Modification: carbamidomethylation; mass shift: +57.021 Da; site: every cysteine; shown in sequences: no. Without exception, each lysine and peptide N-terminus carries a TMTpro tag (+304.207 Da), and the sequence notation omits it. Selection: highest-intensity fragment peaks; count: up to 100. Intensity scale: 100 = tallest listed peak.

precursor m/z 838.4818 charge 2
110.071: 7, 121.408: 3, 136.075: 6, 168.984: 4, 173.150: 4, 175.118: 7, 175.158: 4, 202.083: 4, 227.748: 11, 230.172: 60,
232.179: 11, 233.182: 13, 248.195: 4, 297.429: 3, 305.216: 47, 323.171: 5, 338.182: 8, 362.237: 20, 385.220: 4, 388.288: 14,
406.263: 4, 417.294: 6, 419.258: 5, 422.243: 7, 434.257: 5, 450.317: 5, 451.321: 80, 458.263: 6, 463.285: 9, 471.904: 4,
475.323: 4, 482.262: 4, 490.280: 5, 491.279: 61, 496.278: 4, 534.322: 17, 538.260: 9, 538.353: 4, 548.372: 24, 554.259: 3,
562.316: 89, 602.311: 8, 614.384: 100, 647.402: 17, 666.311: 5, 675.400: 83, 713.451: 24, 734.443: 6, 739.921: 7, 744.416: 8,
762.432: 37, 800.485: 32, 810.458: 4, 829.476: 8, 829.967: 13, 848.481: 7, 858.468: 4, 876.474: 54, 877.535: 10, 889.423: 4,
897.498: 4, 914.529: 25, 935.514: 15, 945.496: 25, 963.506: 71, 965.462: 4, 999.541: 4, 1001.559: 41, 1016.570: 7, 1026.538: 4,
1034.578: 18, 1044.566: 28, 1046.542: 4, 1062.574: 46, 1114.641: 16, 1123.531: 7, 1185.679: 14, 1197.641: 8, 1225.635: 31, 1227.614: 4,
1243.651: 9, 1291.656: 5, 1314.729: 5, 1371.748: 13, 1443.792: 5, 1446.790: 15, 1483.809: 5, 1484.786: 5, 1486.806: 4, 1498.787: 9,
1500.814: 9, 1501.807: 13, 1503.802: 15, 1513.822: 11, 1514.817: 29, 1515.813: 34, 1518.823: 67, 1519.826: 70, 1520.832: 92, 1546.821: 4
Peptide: GEALSNSVYK
Confidence: 0.99
PTMs: only the fixed ones; Calculated monoisotopic mass: 1674.9438 Da; Bond coverage: 9 of 9; From protein: Zinc finger CCHC domain-containing protein 24 (ZCCHC24, Q8N2G6); Position in protein: 81-90; Measured neutral mass: 1674.949 Da; Order taken from the database: none
Annotated peaks:
y_1 +K	451.321
y_2 +Y	614.384
y_3 +V	713.451
y_4 +S	800.485
y_5 +N	914.529
y_6 +S	1001.559
y_7 +L	1114.641
y_8 +A	1185.679
y_9 +E	1314.729
b_1 +G	362.237
b_2 +E	491.279
b_3 +A	562.316
b_4 +L	675.400
b_5 +S	762.432
b_6 +N	876.474
b_7 +S	963.506
b_8 +V	1062.574
b_9 +Y	1225.635
y_5-NH3	897.498
b_5-H2O	744.416
b_6-H2O	858.468
b_7-H2O	945.496
b_8-H2O	1044.566
a_2	463.285
a_3	534.322
a_4	647.402
a_6	848.481
a_7	935.514
a_8	1034.578
a_9	1197.641
precursor-H2O++	829.476
precursor-NH3++	829.967
int SN	202.083
imm Y	136.075
cleaved tag	305.216

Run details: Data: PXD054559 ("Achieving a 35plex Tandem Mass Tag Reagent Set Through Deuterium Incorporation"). Sample origin: Homo sapiens. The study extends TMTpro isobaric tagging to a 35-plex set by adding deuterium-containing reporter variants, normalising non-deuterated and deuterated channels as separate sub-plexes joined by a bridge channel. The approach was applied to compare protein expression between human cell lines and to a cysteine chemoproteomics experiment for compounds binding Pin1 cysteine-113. Recorded for this sample: material: cells. Enzyme: trypsin. Fragmented using HCD.